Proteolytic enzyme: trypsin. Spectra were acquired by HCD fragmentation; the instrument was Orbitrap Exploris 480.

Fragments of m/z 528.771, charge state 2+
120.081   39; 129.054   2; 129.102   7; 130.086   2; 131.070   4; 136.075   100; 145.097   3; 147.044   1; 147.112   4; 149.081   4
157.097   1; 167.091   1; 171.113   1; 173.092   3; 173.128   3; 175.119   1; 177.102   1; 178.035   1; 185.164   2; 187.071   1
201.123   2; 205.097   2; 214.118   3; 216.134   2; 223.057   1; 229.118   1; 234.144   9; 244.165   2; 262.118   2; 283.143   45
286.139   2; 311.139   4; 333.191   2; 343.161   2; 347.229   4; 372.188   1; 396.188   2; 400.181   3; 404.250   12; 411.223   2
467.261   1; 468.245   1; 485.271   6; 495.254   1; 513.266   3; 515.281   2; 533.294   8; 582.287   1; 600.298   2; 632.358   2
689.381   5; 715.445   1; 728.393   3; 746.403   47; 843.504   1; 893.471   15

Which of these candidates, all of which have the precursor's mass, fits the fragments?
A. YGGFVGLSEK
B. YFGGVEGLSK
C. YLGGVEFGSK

It is B, YFGGVEGLSK. Matched fragment ions of the b and y series: 4 for A, 10 for B and 3 for C.

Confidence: 0.99
Peak assignments: Imm-F at 120.081, y_1-H2O at 129.102, y_1-NH3 at 130.086, Imm-Y at 136.075, y_1 at 147.112, internal GV at 157.097, internal GL at 171.113, internal LS-CO at 173.128, internal FG-CO at 177.102, internal EG at 187.071, internal LS at 201.123, internal FG at 205.097, internal GGV at 214.118, y_2-H2O at 216.134, internal VE at 229.118, y_2 at 234.144, internal FGG at 262.118, a_2 at 283.143, internal GVE at 286.139, b_2 at 311.139, internal GGVE at 343.161, y_3 at 347.229, y_4 at 404.250, y_5-H2O at 515.281, y_5 at 533.294, y_6 at 632.358, y_7 at 689.381, y_8-H2O at 728.393, y_8 at 746.403, y_9 at 893.471